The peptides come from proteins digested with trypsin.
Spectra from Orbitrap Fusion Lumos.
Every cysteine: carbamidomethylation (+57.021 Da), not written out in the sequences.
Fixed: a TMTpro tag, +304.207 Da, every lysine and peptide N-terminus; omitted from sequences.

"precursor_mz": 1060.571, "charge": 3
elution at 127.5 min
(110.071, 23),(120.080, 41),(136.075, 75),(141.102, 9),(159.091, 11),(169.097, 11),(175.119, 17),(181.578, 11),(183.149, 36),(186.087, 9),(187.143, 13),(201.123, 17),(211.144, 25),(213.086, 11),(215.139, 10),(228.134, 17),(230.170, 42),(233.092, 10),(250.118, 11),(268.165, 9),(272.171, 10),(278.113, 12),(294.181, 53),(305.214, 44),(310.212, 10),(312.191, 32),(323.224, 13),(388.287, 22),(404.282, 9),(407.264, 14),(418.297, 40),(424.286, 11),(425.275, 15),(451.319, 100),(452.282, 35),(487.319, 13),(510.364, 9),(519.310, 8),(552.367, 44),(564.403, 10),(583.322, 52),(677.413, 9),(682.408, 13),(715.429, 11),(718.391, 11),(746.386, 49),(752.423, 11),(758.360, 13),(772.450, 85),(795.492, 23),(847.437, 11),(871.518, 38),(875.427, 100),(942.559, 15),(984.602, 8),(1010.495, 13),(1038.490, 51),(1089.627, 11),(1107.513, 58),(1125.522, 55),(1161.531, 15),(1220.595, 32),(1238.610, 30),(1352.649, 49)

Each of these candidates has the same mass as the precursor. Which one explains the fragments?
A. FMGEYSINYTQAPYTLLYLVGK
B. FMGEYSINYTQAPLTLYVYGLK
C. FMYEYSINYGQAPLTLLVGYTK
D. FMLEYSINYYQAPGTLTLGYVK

Candidate C.

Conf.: high, 99%
Interpreted peaks: 120.080 [Imm-F], 136.075 [Imm-Y], 141.102 [internal AP-CO], 169.097 [internal AP], 183.149 [internal PL-CO], 186.087 [internal GQ], 187.143 [internal LT-CO], 201.123 [internal SI], 211.144 [internal PL], 215.139 [internal LT], 228.134 [internal IN], 250.118 [internal NY-CO], 278.113 [internal NY], 294.181 [internal PLT-H2O], 305.214 [cleaved tag], 312.191 [internal PLT], 424.286 [a1+], 425.275 [internal PLTL], 451.319 [y1+], 452.282 [b1+], 552.367 [y2+], 583.322 [b2+], 715.429 [y3+], 718.391 [a3+], 746.386 [b3+], 772.450 [y4+], 847.437 [a4+], 871.518 [y5+], 875.427 [b4+], 984.602 [y6+], 1010.495 [a5+], 1038.490 [b5+], 1107.513 [b6-H2O+], 1125.522 [b6+], 1220.595 [b7-H2O+], 1238.610 [b7+], 1352.649 [b8+]
Probably mixed in: TYLLFFPNDEVMHQNLAYYTAMLGEEEASSISPR, charge 4, m/z 1061.02; its peaks: 175.119 [y1+], 272.171 [y2+], 682.408 [b3+], 795.492 [b4+], 942.559 [b5+], 1089.627 [b6+], 1161.531 [y11+]